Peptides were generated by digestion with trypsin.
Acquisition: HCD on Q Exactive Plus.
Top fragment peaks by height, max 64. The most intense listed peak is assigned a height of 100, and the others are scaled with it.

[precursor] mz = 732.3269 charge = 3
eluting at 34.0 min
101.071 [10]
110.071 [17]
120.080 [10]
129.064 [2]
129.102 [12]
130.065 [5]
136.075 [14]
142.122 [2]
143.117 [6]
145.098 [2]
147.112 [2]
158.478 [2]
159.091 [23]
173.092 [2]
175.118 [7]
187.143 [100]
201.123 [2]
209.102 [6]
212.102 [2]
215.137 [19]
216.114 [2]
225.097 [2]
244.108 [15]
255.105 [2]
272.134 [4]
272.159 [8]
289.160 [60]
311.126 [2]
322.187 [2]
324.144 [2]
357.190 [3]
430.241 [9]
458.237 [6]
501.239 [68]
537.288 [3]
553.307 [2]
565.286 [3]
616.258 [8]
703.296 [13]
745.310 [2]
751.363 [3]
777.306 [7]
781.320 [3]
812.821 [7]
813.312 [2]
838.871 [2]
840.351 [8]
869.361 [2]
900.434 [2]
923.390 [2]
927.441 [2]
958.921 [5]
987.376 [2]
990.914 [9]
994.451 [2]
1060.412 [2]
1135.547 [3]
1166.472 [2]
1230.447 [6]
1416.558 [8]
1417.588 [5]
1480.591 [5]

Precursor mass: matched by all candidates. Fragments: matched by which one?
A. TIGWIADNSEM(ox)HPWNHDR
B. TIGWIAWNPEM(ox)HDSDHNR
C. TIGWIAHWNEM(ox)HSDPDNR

Option C. Matched b and y ion counts: 8 for A, 9 for B and 15 for C.

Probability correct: 99%
Fragment ions:
187.14 → a2
501.24 → y4
289.16 → y2
159.09 → immonium W
215.14 → b2
110.07 → immonium H
244.11 → internal GW
703.30 → y6
430.24 → a4
990.91 → y16^2
272.16 → b3
840.35 → y7
616.26 → y5
1416.56 → y11
777.31 → y12^2
175.12 → y1
812.82 → y13^2
209.10 → internal AH
458.24 → b4
958.92 → y16-CH4SO^2
272.13 → y2-NH3
357.19 → internal IGW
1166.47 → y10-CH4SO
838.87 → b14-H2O^2
987.38 → y8
324.14 → internal HW
869.36 → y14^2
923.39 → y8-CH4SO
745.31 → y12-CH4SO^2
322.19 → internal IAH
553.31 → b5-H2O
225.10 → internal HS